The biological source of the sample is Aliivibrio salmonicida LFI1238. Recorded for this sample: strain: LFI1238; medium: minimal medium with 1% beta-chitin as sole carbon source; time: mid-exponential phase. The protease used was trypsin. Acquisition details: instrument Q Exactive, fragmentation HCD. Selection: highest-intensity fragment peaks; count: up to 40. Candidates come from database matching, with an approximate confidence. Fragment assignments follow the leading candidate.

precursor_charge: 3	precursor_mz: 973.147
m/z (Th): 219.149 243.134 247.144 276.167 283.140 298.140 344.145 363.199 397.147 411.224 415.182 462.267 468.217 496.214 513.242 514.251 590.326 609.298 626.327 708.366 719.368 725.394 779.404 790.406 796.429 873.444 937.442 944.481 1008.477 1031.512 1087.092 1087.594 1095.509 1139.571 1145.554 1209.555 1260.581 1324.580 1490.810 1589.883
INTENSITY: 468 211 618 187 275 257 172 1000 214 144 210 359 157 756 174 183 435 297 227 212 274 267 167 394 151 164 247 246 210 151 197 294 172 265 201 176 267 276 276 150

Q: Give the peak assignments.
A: 243.134 = LE internal, 276.167 = y2, 344.145 = LDD internal, 363.199 = y3, 397.147 = b4-NH3, 415.182 = ALDD internal, 462.267 = y4, 496.214 = b5-NH3, 513.242 = b5, 590.326 = y5, 609.298 = b6-NH3, 626.327 = b6, 708.366 = b7-NH3, 719.368 = y6, 725.394 = b7, 779.404 = b8-NH3, 790.406 = y7, 796.429 = b8, 873.444 = y8-CH4SO, 937.442 = y8, 944.481 = y9-CH4SO, 1008.477 = y9, 1031.512 = y10-CH4SO, 1095.509 = y10, 1139.571 = b11, 1145.554 = y11-CH4SO, 1209.555 = y11, 1260.581 = y12-CH4SO, 1324.580 = y12

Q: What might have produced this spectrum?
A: QGNNVIVALDDVLELDNSAM[Oxidation]AEQVSTR
Reliability: 99%
Also possible: -

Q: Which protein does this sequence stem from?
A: Periplasmic chaperone PpiD (VSAL_I0823, B6EHK8), residues 562 to 588.

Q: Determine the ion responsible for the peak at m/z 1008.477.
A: Ion: y9. m/z: 1008.477. Corresponds to the last 9 residues (AMAEQVSTR), charge 1+.

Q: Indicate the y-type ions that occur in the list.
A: y2, y3, y4, y5, y6, y7, y8, y9, y10, y11 and y12.